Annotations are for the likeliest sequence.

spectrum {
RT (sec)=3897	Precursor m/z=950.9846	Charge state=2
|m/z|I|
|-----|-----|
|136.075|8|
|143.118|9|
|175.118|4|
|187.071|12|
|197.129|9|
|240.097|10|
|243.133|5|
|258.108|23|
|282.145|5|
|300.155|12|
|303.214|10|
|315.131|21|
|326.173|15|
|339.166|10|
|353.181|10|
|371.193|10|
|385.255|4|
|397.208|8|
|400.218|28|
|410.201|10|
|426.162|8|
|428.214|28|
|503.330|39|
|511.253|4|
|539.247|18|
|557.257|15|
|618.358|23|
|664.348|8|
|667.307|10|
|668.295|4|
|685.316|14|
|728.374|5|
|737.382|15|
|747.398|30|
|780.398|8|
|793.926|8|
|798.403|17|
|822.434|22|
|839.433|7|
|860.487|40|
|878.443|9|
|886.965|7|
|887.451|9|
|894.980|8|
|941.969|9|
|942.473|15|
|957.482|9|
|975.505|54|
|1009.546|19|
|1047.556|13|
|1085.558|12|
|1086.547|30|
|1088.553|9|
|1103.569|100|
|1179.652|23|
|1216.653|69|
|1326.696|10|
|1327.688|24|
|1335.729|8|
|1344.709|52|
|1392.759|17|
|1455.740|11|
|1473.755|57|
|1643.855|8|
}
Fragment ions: y9 = 1103.569 | y10 = 1216.653 | y12 = 1473.755 | y8 = 975.505 | y11 = 1344.709 | y7 = 860.487 | y4 = 503.330 | y6 = 747.398 | y9-17 = 1086.547 | a5 = 400.218 | b5 = 428.214 | y11-17 = 1327.688 | y5 = 618.358 | b3 = 258.108 | y14^2+ = 822.434 | b4 = 315.131 | b6-18 = 539.247 | b8 = 798.403 | parent-17^2+ = 942.473 | b6 = 557.257 | y12^2+ = 737.382 | b7 = 685.316 | int(EGL) = 300.155 | y9-18 = 1085.558 | int(EG) = 187.071 | y12-18 = 1455.740 | b5-18 = 410.201 | y2 = 303.214 | b3-18 = 240.097 | y11-18 = 1326.696 | int(LEQ) = 371.193 | b7-18 = 667.307 | int(LEQ-18) = 353.181 | y15-17^2+ = 878.443 | parent-18^2+ = 941.969 | b8-18 = 780.398 | y13^2+ = 793.926 | y14 = 1643.855 | y11-17^2+ = 664.348 | y15^2+ = 886.965 | int(LE) = 243.133 | int(EGL-18) = 282.145 | y12-18^2+ = 728.374 | b7-17 = 668.295
Best match: GAEGLEQIQDLEDSLRK (confident)
Monoisotopic mass: 1899.9538 Da | Intensity explained: 82% | Protein match: Titin (sls, Q9I7U4) | Residues: 2999-3015 | Organism: Drosophila melanogaster
Probably co-isolated: LPEGLGGVGIGLGPNGEPLR [z=2] - y1 = 175.118 | y3 = 385.255 | b4 = 397.208 | y8 = 839.433 | y10 = 1009.546 | y12 = 1179.652 | y15 = 1392.759

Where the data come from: Sample from Drosophila melanogaster. Experimental condition: material: flight muscle. The protease here was trypsin. Setup: Q Exactive HF, HCD.